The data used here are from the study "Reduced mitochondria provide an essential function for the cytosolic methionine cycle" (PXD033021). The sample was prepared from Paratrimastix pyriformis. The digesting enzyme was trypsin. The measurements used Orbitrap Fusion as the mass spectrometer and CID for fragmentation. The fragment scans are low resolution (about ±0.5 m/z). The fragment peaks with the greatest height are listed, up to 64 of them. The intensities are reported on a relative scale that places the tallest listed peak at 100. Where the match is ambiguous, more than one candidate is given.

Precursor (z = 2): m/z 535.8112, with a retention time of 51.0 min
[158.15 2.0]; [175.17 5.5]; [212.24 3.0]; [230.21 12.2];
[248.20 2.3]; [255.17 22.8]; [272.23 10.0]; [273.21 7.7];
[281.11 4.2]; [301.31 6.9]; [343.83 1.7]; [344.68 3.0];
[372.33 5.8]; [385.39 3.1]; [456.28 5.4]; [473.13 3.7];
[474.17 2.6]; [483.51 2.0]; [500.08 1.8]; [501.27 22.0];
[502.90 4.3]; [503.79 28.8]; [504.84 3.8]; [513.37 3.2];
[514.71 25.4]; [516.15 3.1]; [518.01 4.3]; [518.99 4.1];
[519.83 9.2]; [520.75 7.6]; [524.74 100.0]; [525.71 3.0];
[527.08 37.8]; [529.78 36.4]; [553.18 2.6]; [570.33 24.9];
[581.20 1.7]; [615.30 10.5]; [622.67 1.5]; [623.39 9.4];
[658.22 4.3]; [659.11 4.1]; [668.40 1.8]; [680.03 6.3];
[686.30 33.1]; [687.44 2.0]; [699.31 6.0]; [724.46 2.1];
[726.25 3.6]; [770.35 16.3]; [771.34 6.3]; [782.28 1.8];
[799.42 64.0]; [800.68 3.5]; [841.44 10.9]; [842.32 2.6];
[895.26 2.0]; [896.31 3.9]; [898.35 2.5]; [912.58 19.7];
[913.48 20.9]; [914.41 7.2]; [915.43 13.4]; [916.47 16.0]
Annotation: 175.17 -> y1+, 255.17 -> y2-NH3+, 272.23 -> y2+, 301.31 -> b1+, 372.33 -> b2+, 456.28 -> y4+, 501.27 -> b3+, 527.08 -> prec-H2O++, 570.33 -> y5+, 615.30 -> b4+, 668.40 -> b5-H2O+, 686.30 -> b5+, 687.44 -> b5+ 13C, 699.31 -> y6+, 770.35 -> y7+, 771.34 -> y7+ 13C, 799.42 -> b6+
Best candidate: [TMT6plex]-AAENALPR
Confidence: confident
Modified residues: a TMT 6/10/11-plex tag on the N-terminus; Elemental formula: C43[13C]4H80N13[15N]O14; Observed mass: 1069.608 Da; Specificity: one end was not made by the enzyme